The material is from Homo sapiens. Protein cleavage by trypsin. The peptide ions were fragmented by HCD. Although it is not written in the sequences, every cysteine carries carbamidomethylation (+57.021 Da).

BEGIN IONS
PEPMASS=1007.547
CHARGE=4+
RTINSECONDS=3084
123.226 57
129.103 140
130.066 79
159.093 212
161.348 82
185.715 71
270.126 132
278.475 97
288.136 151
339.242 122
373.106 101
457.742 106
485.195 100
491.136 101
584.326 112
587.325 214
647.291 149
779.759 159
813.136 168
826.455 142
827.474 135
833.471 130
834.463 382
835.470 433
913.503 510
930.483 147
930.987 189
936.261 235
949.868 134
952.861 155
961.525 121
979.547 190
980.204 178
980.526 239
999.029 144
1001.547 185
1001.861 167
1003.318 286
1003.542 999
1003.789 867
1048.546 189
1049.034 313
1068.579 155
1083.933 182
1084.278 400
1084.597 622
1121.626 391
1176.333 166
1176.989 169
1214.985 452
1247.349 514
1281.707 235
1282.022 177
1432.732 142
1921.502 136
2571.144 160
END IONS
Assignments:
- y4, 584.326
- y6 +KN, 826.455
- y7 +S, 913.503
- y9(2+) +FI, 587.325
- y16(2+), 930.483
- y18(2+) +HV, 1048.546
- y20(3+) +KI, 779.759
- y29(3+), 1083.933
- y30(3+) +L, 1121.626
- y33(3+) +VDY, 1247.349
- b2 +WT, 288.136
- b19(2+), 1084.597
- b23(3+), 827.474
- b2-H2O, 270.126
- b5-H2O, 647.291
- Imm-W, 159.093
- y16(2+) M+1, 930.987
Suggested sequence: WTVDYLSQVGGKKEVKIHVAAVAQMDFISKNFVYR
Probability correct: 0.90
Mods: none
Chemical formula: C186H288N48O50S
Theoretical neutral mass: 4026.1190 Da
Matched intensity: 33%
Bonds covered: 11 of 34
Protein: tRNA wybutosine-synthesizing protein 5 (TYW5, A2RUC4)
Position in protein: 44-78
Measured neutral mass: 4026.159 Da
Order not shown by the fragments: W1-T2, V3-Y5, S7-V15, K16-I17, H18-V19, A20-A23, Q24-D26, F27-I28, K30-N31, F32-R35